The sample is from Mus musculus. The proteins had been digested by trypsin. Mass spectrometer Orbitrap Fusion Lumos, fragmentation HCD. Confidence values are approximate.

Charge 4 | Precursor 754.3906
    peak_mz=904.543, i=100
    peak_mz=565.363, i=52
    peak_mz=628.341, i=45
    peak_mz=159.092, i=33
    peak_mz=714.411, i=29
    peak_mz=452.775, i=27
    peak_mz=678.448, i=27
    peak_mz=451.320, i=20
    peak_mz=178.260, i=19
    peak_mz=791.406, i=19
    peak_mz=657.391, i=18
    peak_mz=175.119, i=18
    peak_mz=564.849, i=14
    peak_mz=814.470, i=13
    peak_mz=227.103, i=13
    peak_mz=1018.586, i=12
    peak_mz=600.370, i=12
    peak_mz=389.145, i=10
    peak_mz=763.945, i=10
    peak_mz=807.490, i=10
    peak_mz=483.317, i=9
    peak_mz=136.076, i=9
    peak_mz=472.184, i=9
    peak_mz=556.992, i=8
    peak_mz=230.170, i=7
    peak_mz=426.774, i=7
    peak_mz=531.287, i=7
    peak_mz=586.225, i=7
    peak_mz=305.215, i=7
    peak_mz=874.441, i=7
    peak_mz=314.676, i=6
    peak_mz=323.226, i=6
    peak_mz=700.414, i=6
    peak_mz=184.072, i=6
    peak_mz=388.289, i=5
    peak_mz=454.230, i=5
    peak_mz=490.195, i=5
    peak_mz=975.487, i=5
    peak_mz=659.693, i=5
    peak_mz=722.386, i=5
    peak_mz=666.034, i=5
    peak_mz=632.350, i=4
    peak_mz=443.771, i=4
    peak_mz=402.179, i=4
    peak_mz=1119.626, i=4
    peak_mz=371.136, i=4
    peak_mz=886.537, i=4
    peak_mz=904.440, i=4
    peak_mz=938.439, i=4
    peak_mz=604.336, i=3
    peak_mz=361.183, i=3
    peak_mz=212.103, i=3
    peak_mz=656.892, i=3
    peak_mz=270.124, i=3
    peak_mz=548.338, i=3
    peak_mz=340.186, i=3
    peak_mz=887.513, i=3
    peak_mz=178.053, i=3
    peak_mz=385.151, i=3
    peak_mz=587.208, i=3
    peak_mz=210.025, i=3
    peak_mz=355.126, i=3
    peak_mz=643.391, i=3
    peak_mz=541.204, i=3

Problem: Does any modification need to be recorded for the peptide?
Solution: Yes, a TMTpro tag on the N-terminus, a TMTpro tag on K1, oxidation on M9 and oxidation on M15.

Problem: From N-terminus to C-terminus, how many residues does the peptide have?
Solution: It has 22 residues.

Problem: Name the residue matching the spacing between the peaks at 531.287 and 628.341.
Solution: The distance between the peaks is 97.054, which fits the residue mass of proline (P), 97.053.

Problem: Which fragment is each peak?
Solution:
m/z 175.119: y1 +R
m/z 361.183: y3 +AD
m/z 531.287: y5 +GI
m/z 628.341: y6 +P
m/z 314.676: y6^2
m/z 791.406: y7 +Y
m/z 938.439: y8 +M(+15.99)
m/z 426.774: b2^2 +(+304.21)-K(+304.21)D
m/z 483.317: b3^2 +L
m/z 564.849: b4^2 +Y
m/z 600.370: b5^2 +A
m/z 657.391: b6^2 +N
m/z 714.411: b7^2 +N
m/z 763.945: b8^2 +V
m/z 874.441: y8-CH4SO
m/z 975.487: y9-CH4SO
m/z 454.230: internal PGIAD
m/z 136.076: imm. Y
m/z 305.215: tag ion

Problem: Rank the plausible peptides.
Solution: (+304.21)-K(+304.21)DLYANNVM(+15.99)SGGTTM(+15.99)YPGIADR
Reliability: firm

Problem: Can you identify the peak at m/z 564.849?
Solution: m/z 564.849 represents b4^2, namely the first 4 residues (KDLY), charge 2+.

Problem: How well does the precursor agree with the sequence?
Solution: From the calculated m/z, 754.3856, an error of +6.6 ppm follows.

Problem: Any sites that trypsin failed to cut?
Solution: 1, located after K1.

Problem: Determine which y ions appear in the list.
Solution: y1, y3, y5, y6, y7 and y8.